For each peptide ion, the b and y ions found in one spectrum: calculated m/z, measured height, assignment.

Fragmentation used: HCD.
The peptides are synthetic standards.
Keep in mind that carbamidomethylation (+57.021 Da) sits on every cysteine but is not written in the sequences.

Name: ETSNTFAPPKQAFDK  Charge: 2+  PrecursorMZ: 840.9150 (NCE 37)
• 147.113=6% <y1>
• 231.098=4% <b2>
• 262.140=10% <y2>
• 409.208=7% <y3>
• 465.756=4% <y8++>
• 480.245=8% <y4>
• 533.220=5% <b5>
• 608.304=8% <y5>
• 736.399=6% <y6>
• 833.452=21% <y7>
• 930.504=100% <y8>
• 1001.541=19% <y9>
• 1148.610=7% <y10>
• 1249.658=3% <y11>
• 1450.733=1% <y13>

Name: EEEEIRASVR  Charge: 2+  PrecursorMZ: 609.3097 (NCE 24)
• 175.119=41% <y1>
• 259.092=7% <b2>
• 351.224=48% <y6++>
• 361.219=7% <y3>
• 415.746=38% <y7++>
• 432.257=15% <y4>
• 480.267=100% <y8++>
• 544.788=76% <y9++>
• 786.363=5% <b6>
• 1043.500=33% <b9>

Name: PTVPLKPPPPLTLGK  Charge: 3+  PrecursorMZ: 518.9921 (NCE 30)
• 147.113=25% <y1>
• 199.108=36% <b2>
• 204.134=16% <y2>
• 298.176=29% <b3>
• 317.218=5% <y3>
• 363.231=11% <y7++>
• 367.234=25% <b7++>
• 395.229=6% <b4>
• 411.758=29% <y8++>
• 415.760=5% <b8++>
• 460.284=90% <y9++>
• 464.287=6% <b9++>
• 508.313=8% <b5>
• 524.332=11% <y10++>
• 628.403=19% <y6>
• 629.400=46% <y12++>
• 636.408=8% <b6>
• 678.934=19% <y13++>
• 725.456=46% <y7>
• 729.458=10% <y14++>
• 822.508=47% <y8>
• 919.561=100% <y9>

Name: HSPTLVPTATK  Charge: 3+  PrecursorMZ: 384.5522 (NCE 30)
• 147.113=37% <y1>
• 225.098=58% <b2>
• 248.160=22% <y2>
• 259.153=38% <y5++>
• 319.198=21% <y3>
• 420.245=25% <y4>
• 423.199=27% <b4>
• 517.298=100% <y5>
• 536.283=52% <b5>